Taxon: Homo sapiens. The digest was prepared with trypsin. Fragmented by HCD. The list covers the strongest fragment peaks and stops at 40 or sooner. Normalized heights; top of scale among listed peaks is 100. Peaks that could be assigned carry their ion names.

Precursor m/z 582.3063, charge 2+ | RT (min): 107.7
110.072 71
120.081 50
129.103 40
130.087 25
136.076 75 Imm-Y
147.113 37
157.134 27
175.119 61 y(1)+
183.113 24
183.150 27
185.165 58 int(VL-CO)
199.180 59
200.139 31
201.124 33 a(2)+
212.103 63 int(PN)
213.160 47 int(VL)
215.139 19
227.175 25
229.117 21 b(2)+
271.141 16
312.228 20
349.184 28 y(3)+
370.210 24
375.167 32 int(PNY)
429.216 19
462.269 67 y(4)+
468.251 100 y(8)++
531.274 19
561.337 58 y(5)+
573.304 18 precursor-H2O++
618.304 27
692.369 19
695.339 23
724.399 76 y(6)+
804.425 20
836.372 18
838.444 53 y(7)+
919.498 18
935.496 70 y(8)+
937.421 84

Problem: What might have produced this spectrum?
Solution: LDPNYVLSSR - near certain

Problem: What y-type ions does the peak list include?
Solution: y1, y3, y4, y5, y6, y7 and y8.

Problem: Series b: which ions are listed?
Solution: b2.